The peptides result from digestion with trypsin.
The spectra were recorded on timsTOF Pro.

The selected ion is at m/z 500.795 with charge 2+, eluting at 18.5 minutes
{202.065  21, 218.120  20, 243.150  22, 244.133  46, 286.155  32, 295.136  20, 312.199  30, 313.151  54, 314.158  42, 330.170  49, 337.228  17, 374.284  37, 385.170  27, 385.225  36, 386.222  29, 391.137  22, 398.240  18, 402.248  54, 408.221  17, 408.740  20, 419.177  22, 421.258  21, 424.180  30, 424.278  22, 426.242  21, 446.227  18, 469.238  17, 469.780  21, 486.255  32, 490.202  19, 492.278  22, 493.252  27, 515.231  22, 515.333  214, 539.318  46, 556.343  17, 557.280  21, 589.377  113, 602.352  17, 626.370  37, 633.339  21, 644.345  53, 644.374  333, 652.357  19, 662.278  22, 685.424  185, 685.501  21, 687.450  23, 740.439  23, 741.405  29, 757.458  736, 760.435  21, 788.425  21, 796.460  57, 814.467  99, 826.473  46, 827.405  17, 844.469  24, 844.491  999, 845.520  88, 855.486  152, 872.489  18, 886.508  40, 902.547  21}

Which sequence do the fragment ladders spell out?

The precursor appears at m/z 500.795 with charge 2+; its neutral mass is 999.575 Da.

Reading from the C-terminal end, the y series starts at water plus a proton (19.018):
y ion 402.248: +383.230 = an unread stretch
y ion 515.333: +113.085 = L/I
y ion 644.374: +129.041 = E
y ion 757.458: +113.084 = L/I
y ion 844.491: +87.033 = S
Step from the final y ion to the whole peptide (MH+): 156.09 = V with the terminal +57.02

In the b series, reading runs from the N-terminus and begins at a proton (1.007):
b2 244.133: +243.126 = a gap that fits D + K, or R + S (order open)
b4 486.255: +242.122 = a gap that fits E + L/I, or K + N (order open)
b ion 826.473: +340.218 = an unread stretch
Subtract the last b ion from the whole peptide (MH+, less water): 156.10 = R

b 826.473 plus y 402.248 differs from the neutral mass plus two protons by 227.13 = a gap that fits A + R, or L/I + N, or Q + V (order open)

Together the steps give (+57.02)-VSLEL[227.13 Da]R, with each open stretch written as its mass. Read L as L or I.

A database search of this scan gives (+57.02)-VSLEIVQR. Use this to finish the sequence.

The gap of 227.13 is VQ, calculated 227.127.
The whole peptide comes to 999.571 Da, against 999.575 measured.

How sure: good
Assignments: 244.133 b2, 286.155 y2-NH3, 385.225 y3-NH3, 402.248 y3, 486.255 b4, 492.278 precursor-NH3(2+), 515.333 y4, 626.370 y5-H2O, 644.374 y5, 740.439 y6-NH3, 757.458 y6, 826.473 b7, 844.491 y7